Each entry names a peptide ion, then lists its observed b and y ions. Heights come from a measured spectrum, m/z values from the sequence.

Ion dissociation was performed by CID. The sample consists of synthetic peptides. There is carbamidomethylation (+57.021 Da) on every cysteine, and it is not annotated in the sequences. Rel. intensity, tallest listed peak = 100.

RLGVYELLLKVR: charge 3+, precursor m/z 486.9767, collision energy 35
175.119=4% (y1)
201.645=1% (y3(2+))
258.187=10% (y4(2+))
270.192=1% (b2)
274.187=14% (y2)
295.176=1% (b5(2+))
314.729=17% (y5(2+))
327.214=1% (b3)
359.698=7% (b6(2+))
371.271=60% (y6(2+))
402.282=63% (y3)
416.240=22% (b7(2+))
426.282=21% (b4)
435.792=9% (y7(2+))
472.782=29% (b8(2+))
515.366=100% (y4)
517.324=7% (y8(2+))
529.324=5% (b9(2+))
566.858=1% (y9(2+))
589.346=21% (b5)
593.371=2% (b10(2+))
595.369=8% (y10(2+))
628.450=47% (y5)
642.906=11% (b11(2+))
651.911=8% (y11(2+))
718.388=74% (b6)
741.535=14% (y6)
831.472=45% (b7)
870.577=4% (y7)
944.556=18% (b8)
1057.641=5% (b9)

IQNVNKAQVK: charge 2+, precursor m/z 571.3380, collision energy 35
242.150=31% (b2)
246.181=11% (y2)
344.211=1% (y6(2+))
356.193=21% (b3)
374.240=6% (y3)
384.722=2% (b7(2+))
393.745=4% (y7(2+))
445.277=24% (y4)
448.751=5% (b8(2+))
450.767=41% (y8(2+))
455.261=10% (b4)
498.285=3% (b9(2+))
514.796=43% (y9(2+))
687.415=47% (y6)
697.399=3% (b6)
768.436=8% (b7)
786.483=22% (y7)
896.495=18% (b8)
900.526=100% (y8)
995.563=25% (b9)
1028.585=1% (y9)

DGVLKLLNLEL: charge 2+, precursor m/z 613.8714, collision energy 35
261.145=7% (y2)
272.124=7% (b3)
374.229=9% (y3)
385.208=10% (b4)
427.261=2% (b8(2+))
478.313=5% (y8(2+))
483.803=13% (b9(2+))
488.271=29% (y4)
513.303=9% (b5)
527.847=5% (y9(2+))
548.324=100% (b10(2+))
601.356=4% (y5)
626.387=7% (b6)
714.440=8% (y6)
739.471=68% (b7)
842.535=12% (y7)
853.514=23% (b8)
955.619=14% (y8)
966.598=32% (b9)
1095.641=7% (b10)

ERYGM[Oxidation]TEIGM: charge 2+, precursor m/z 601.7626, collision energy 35
207.080=38% (y2)
286.151=9% (b2)
320.164=30% (y3)
442.184=11% (b7(2+))
449.206=18% (y4)
498.726=36% (b8(2+))
506.236=3% (b4)
527.237=46% (b9(2+))
537.241=9% (y9(2+))
550.254=16% (y5)
653.271=15% (b5)
697.290=3% (y6)
754.311=52% (y7)
883.361=54% (b7)
917.374=18% (y8)
996.445=100% (b8)
1053.467=25% (b9)

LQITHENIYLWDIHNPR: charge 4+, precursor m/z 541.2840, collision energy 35
242.150=7% (b2)
262.140=2% (y4(2+))
272.172=1% (y2)
318.682=8% (y5(2+))
386.215=3% (y3)
405.209=1% (y9(3+))
418.717=1% (b7(2+))
469.236=2% (y7(2+))
523.274=3% (y4)
523.932=1% (y12(3+))
525.778=3% (y8(2+))
556.790=1% (b9(2+))
569.618=8% (y13(3+))
607.309=6% (y9(2+))
640.995=100% (y15(3+))
683.682=13% (y16(3+))
720.873=2% (y11(2+))
751.385=1% (y6)
763.886=2% (b12(2+))
785.394=2% (y12(2+))
836.426=2% (b7)
853.924=2% (y13(2+))
949.510=2% (b8)

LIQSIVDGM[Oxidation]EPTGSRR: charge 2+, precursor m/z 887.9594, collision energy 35
503.740=31% (y9(2+))
555.350=12% (b5)
654.419=6% (b6)
673.374=19% (y6)
769.445=31% (b7)
1006.473=100% (y9)

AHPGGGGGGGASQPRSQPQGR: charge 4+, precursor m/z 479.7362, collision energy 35
209.103=6% (b2)
296.135=3% (b8(2+))
309.170=3% (y8(3+))
324.646=9% (b9(2+))
353.157=12% (b10(2+))
380.867=15% (y10(3+))
388.675=58% (b11(2+))
404.546=6% (y11(3+))
414.725=2% (y7(2+))
423.553=16% (y12(3+))
432.191=12% (b12(2+))
442.560=16% (y13(3+))
444.545=1% (b16(3+))
457.252=6% (y4)
461.568=19% (y14(3+))
463.252=100% (y8(2+))
487.231=6% (b17(3+))
496.221=44% (b13(2+))
499.582=1% (y16(3+))
518.589=2% (y17(3+))
527.281=15% (y9(2+))
534.242=4% (b7)
544.747=3% (b14(2+))
562.268=4% (b19(3+))
569.947=11% (y19(3+))
570.797=86% (y10(2+))
581.275=2% (b20(3+))
585.310=1% (y5)
591.263=12% (b8)
606.316=17% (y11(2+))
634.826=11% (y12(2+))
648.285=6% (b9)
663.337=7% (y13(2+))
672.342=1% (y6)
705.306=8% (b10)
776.343=7% (b11)
777.380=2% (y17(2+))

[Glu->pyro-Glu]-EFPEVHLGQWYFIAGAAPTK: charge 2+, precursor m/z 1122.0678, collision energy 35
345.213=26% (y3)
356.160=2% (b3)
416.250=16% (y4)
485.203=10% (b4)
487.287=4% (y5)
544.309=20% (y6)
584.271=6% (b5)
603.291=4% (b10(2+))
615.346=25% (y7)
676.854=3% (y12(2+))
684.822=9% (b11(2+))
721.330=72% (b6)
728.430=12% (y8)
758.356=11% (b12(2+))
761.906=2% (y14(2+))
814.898=3% (b13(2+))
830.436=53% (y15(2+))
834.414=43% (b7)
850.417=5% (b14(2+))
875.499=18% (y9)
878.928=2% (b15(2+))
879.970=31% (y16(2+))
891.436=15% (b8)
914.446=1% (b16(2+))
949.965=2% (b17(2+))
993.018=48% (y18(2+))
1019.495=29% (b9)
1038.562=27% (y10)
1049.015=4% (b19(2+))
1066.552=5% (y19(2+))
1205.574=22% (b10)
1224.641=27% (y11)
1352.700=13% (y12)
1368.637=22% (b11)
1409.721=100% (y13)
1515.706=21% (b12)
1522.805=43% (y14)
1628.790=24% (b13)
1659.864=24% (y15)
1699.827=18% (b14)
1756.848=5% (b15)
1758.933=3% (y16)
1827.885=20% (b16)
1898.922=37% (b17)